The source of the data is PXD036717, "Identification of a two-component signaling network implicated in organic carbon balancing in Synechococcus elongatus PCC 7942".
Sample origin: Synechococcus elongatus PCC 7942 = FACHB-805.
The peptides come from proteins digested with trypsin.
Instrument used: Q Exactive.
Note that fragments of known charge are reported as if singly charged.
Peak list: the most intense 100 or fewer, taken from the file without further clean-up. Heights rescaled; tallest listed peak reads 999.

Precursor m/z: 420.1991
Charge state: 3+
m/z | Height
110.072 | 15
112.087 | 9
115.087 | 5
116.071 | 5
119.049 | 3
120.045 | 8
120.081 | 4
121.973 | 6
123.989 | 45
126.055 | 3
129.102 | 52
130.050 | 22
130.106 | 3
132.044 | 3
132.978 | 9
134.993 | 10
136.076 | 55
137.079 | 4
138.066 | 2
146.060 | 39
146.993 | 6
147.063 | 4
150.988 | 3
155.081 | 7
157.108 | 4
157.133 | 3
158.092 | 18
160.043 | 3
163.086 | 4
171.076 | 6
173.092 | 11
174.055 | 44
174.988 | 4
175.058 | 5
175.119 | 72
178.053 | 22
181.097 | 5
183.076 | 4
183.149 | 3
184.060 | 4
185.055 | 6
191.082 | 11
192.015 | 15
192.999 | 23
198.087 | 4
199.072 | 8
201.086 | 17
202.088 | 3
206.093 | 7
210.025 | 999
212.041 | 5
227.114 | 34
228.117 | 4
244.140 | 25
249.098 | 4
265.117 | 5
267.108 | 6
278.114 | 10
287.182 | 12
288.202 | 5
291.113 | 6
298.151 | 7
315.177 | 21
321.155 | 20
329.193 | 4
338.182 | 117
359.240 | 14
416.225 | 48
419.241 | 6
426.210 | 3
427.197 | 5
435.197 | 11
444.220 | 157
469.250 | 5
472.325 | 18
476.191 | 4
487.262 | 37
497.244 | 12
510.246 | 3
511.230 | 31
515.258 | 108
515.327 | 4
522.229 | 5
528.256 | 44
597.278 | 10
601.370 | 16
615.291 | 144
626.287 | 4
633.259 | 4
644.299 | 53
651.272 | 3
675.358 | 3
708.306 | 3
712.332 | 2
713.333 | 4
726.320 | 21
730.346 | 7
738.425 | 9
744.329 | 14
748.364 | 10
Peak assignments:
175.12 y1 +R
338.18 y2 +Y
528.26 y3 +W[+3.9949]
615.29 y4 +S
744.33 y5 +E
244.14 b2 +SR
315.18 b3 +A
158.09 b3²⁺
444.22 b4 +E
515.26 b5 +A
644.30 b6 +E
157.11 y1-H2O
321.16 y2-NH3
510.25 y3-H2O
511.23 y3-NH3
597.28 y4-H2O
726.32 y5-H2O
227.11 b2-NH3
298.15 b3-NH3
426.21 b4-H2O
427.20 b4-NH3
497.24 b5-H2O
626.29 b6-H2O
287.18 a3
416.23 a4
487.26 a5
112.09 immonium R-NH3
136.08 immonium Y
137.08 immonium Y+i
228.12 b2-NH3+i
ID: SRAEAESW[+3.9949]YR
P(correct): 0.90
Also possible: none in contention
PTMs: oxidation to kynurenine on W8
Chemical formula: C53H79N17O19
Precursor error: +1.3 ppm
Intensity explained: 40%
Bonds covered: 8 of 9
Stretches of unproven order: S1-R2